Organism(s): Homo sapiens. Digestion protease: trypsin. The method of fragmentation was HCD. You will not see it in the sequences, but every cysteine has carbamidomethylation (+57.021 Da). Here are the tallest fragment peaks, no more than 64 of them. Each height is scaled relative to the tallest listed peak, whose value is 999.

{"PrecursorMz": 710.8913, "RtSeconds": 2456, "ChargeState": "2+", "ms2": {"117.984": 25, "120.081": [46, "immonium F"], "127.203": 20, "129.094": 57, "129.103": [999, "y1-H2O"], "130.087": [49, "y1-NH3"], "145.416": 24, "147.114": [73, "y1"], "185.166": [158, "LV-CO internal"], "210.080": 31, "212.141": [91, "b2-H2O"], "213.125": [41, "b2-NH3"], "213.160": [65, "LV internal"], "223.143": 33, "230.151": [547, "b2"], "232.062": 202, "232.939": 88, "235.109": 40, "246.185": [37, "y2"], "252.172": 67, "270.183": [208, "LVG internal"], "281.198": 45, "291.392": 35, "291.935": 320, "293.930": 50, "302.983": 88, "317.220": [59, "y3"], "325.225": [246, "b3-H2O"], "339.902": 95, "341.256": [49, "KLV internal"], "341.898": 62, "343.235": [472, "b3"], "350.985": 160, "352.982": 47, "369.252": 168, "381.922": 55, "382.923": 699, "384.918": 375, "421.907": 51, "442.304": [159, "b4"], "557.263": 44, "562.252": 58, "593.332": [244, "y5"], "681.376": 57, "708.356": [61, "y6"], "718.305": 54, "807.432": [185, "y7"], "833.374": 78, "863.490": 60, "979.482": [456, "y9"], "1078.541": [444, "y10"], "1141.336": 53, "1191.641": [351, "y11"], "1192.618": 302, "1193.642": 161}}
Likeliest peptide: TKLVGDVDFEAVK [high, 99%]
Calculated mass: 1419.7609 Da
Share of listed intensity explained: 58%
Bonds covered: 9 of 12
Protein match: Bifunctional methylenetetrahydrofolate dehydrogenase/cyclohydrolase 2, mitochondrial (MTHFD2L, Q9H903)
Position in protein: 301-313
Protein's organism: Homo sapiens
Observed mass: 1419.768 Da
Residues the ladder does not order: T1-K2, G5-D6, F9-E10